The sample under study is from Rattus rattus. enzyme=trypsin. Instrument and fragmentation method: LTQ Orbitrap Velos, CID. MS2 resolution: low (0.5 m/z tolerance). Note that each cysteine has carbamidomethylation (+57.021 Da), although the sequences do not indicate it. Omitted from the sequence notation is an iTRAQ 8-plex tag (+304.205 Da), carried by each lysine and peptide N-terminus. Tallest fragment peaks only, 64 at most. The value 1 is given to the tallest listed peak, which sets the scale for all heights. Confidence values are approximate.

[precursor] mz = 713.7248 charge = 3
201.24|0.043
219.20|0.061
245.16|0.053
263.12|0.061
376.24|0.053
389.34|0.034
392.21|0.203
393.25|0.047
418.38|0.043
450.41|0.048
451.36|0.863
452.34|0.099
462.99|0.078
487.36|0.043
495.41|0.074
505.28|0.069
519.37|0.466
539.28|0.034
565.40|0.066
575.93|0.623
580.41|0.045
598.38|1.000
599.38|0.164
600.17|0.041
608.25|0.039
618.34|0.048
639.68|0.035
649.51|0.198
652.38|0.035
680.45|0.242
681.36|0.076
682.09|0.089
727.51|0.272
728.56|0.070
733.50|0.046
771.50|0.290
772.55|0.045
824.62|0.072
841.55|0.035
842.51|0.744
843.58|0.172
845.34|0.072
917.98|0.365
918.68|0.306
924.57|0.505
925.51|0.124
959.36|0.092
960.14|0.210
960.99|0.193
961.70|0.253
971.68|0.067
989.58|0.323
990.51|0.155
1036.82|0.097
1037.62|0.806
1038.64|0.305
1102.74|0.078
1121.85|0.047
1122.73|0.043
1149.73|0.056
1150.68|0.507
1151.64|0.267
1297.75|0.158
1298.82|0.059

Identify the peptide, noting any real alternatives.
1. M(ox)LDPFLLFDEFK	secure

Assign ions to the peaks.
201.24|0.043 [unknown]
219.20|0.061 [unknown]
245.16|0.053 [unknown]
263.12|0.061 [unknown]
376.24|0.053 [unknown]
389.34|0.034 [unknown]
392.21|0.203 [unknown]
393.25|0.047 [unknown]
418.38|0.043 [unknown]
450.41|0.048 [unknown]
451.36|0.863 [y1]
452.34|0.099 [unknown]
462.99|0.078 [unknown]
487.36|0.043 [unknown]
495.41|0.074 [y5^2]
505.28|0.069 [unknown]
519.37|0.466 [b6^2]
539.28|0.034 [unknown]
565.40|0.066 [b2]
575.93|0.623 [b7^2]
580.41|0.045 [y2-H2O]
598.38|1.000 [y2]
599.38|0.164 [y2 iso1]
600.17|0.041 [unknown]
608.25|0.039 [unknown]
618.34|0.048 [unknown]
639.68|0.035 [unknown]
649.51|0.198 [b8^2]
652.38|0.035 [a3]
680.45|0.242 [b3]
681.36|0.076 [b3 iso1]
682.09|0.089 [y8^2]
727.51|0.272 [y3]
728.56|0.070 [y3 iso1]
733.50|0.046 [unknown]
771.50|0.290 [b10^2]
772.55|0.045 [unknown]
824.62|0.072 [unknown]
841.55|0.035 [unknown]
842.51|0.744 [y4]
843.58|0.172 [y4 iso1]
845.34|0.072 [unknown]
917.98|0.365 [unknown]
918.68|0.306 [unknown]
924.57|0.505 [b5]
925.51|0.124 [b5 iso1]
959.36|0.092 [unknown]
960.14|0.210 [unknown]
960.99|0.193 [unknown]
961.70|0.253 [unknown]
971.68|0.067 [unknown]
989.58|0.323 [y5]
990.51|0.155 [y5 iso1]
1036.82|0.097 [unknown]
1037.62|0.806 [b6]
1038.64|0.305 [b6 iso1]
1102.74|0.078 [y6]
1121.85|0.047 [unknown]
1122.73|0.043 [unknown]
1149.73|0.056 [unknown]
1150.68|0.507 [b7]
1151.64|0.267 [b7 iso1]
1297.75|0.158 [b8]
1298.82|0.059 [b8 iso1]

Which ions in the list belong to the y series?
y1, y2, y3, y4, y5, y6 and y8.